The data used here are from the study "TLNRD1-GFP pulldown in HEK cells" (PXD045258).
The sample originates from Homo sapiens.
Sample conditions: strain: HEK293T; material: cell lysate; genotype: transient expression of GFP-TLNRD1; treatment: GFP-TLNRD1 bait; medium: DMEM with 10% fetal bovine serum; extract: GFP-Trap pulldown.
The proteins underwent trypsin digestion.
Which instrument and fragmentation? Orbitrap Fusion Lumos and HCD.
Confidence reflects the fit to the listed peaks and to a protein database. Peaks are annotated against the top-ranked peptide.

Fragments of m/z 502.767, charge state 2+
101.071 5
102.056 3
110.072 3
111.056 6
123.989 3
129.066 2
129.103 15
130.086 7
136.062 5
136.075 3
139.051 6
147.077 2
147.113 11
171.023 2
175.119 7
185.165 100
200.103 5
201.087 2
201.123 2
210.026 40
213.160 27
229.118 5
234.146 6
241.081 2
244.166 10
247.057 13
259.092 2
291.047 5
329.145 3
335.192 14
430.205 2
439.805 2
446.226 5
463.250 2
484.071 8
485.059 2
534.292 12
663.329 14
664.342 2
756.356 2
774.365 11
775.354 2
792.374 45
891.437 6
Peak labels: 101.07 is imm. Q | 102.06 is imm. E | 129.10 is y1-H2O | 130.09 is y1-NH3 | 147.11 is y1 | 185.17 is a2 | 200.10 is internal AQ | 201.09 is internal EA | 201.12 is internal VE-CO | 213.16 is b2 | 229.12 is internal VE | 234.15 is y2 | 241.08 is internal EE-H2O | 259.09 is internal EE | 329.15 is internal EAQ | 335.19 is y3 | 446.23 is y8²⁺ | 463.25 is y4 | 534.29 is y5 | 663.33 is y6 | 774.37 is y7-H2O | 775.35 is y7-NH3 | 792.37 is y7 | 891.44 is y8
Proposed peptide: LVEEAQTSK
Probability: 0.99
Molecular formula: C42H73N11O17
Calculated mass: 1003.5186 Da
Intensity explained: 72%
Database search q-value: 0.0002
Stretches of unproven order: none